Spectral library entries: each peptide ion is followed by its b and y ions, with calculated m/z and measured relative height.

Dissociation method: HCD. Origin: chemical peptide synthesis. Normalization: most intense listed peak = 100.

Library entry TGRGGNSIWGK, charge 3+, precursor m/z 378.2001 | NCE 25
<peaks>
147.113; 9 "y(1)+"
158.092; 1 "b(3)++"
159.076; 1 "b(2)+"
195.610; 3 "y(3)++"
204.134; 27 "y(2)+"
215.114; 1 "b(5)++"
252.152; 3 "y(4)++"
272.135; 2 "b(6)++"
295.668; 1 "y(5)++"
315.651; 8 "b(7)++"
372.193; 10 "b(8)++"
372.199; 10 "b(4)+"
390.214; 100 "y(3)+"
429.220; 6 "b(5)+"
465.233; 1 "b(9)++"
487.762; 2 "y(9)++"
493.744; 1 "b(10)++"
503.298; 14 "y(4)+"
516.273; 23 "y(10)++"
543.263; 19 "b(6)+"
590.330; 11 "y(5)+"
630.295; 51 "b(7)+"
704.373; 1 "y(6)+"
743.379; 6 "b(8)+"
</peaks>

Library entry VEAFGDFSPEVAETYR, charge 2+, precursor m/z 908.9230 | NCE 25
<peaks>
175.119; 3 "y(1)+"
229.118; 25 "b(2)+"
300.155; 34 "b(3)+"
338.182; 3 "y(2)+"
439.230; 8 "y(3)+"
447.224; 7 "b(4)+"
482.740; 3 "y(8)++"
504.245; 2 "b(5)+"
526.256; 1 "y(9)++"
568.273; 8 "y(4)+"
599.791; 1 "y(10)++"
619.272; 13 "b(6)+"
639.310; 21 "y(5)+"
685.815; 2 "y(12)++"
738.378; 9 "y(6)+"
759.349; 15 "y(13)++"
766.341; 10 "b(7)+"
794.868; 17 "y(14)++"
853.373; 11 "b(8)+"
859.389; 2 "y(15)++"
867.421; 3 "y(7)+"
950.425; 2 "b(9)+"
964.473; 100 "y(8)+"
1051.505; 62 "y(9)+"
1079.468; 2 "b(10)+"
1178.536; 4 "b(11)+"
1198.574; 33 "y(10)+"
1249.573; 2 "b(12)+"
1313.601; 17 "y(11)+"
1370.622; 53 "y(12)+"
1378.616; 1 "b(13)+"
1479.664; 1 "b(14)+"
1517.691; 15 "y(13)+"
1588.728; 9 "y(14)+"
</peaks>

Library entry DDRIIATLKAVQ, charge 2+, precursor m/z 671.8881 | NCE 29
<peaks>
147.076; 38 "y(1)+"
246.145; 21 "y(2)+"
317.182; 6 "y(3)+"
387.162; 4 "b(3)+"
393.211; 1 "b(7)++"
445.277; 11 "y(4)+"
449.753; 1 "b(8)++"
500.246; 3 "b(4)+"
513.801; 7 "b(9)++"
549.319; 100 "b(10)++"
556.861; 15 "y(10)++"
558.361; 3 "y(5)+"
598.854; 71 "b(11)++"
613.330; 13 "b(5)+"
614.375; 35 "y(11)++"
659.409; 3 "y(6)+"
684.367; 10 "b(6)+"
730.446; 4 "y(7)+"
785.415; 15 "b(7)+"
843.530; 1 "y(8)+"
898.499; 42 "b(8)+"
956.614; 2 "y(9)+"
1026.594; 24 "b(9)+"
1097.631; 11 "b(10)+"
1196.700; 5 "b(11)+"
</peaks>

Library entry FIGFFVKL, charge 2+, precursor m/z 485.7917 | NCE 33
<peaks>
132.102; 8 "y(1)+"
260.197; 85 "y(2)+"
261.160; 24 "b(2)+"
318.181; 15 "b(3)+"
359.265; 22 "y(3)+"
465.250; 4 "b(4)+"
506.334; 15 "y(4)+"
653.402; 8 "y(5)+"
710.424; 100 "y(6)+"
823.508; 17 "y(7)+"
</peaks>

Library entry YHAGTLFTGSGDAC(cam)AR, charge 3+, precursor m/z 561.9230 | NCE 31
<peaks>
175.119; 20 "y(1)+"
239.116; 5 "y(4)++"
246.156; 12 "y(2)+"
296.629; 2 "y(5)++"
301.130; 42 "b(2)+"
322.164; 2 "b(6)++"
325.140; 3 "y(6)++"
368.656; 8 "y(7)++"
372.167; 13 "b(3)+"
395.698; 2 "b(7)++"
397.167; 3 "y(8)++"
406.187; 26 "y(3)+"
429.188; 5 "b(4)+"
446.222; 7 "b(8)++"
447.690; 4 "y(9)++"
474.732; 2 "b(9)++"
477.224; 77 "y(4)+"
530.236; 18 "b(5)+"
592.251; 41 "y(5)+"
643.320; 76 "b(6)+"
649.272; 87 "y(6)+"
736.304; 58 "y(7)+"
790.388; 44 "b(7)+"
793.326; 100 "y(8)+"
891.436; 5 "b(8)+"
894.373; 42 "y(9)+"
948.457; 7 "b(9)+"
1041.442; 4 "y(10)+"
</peaks>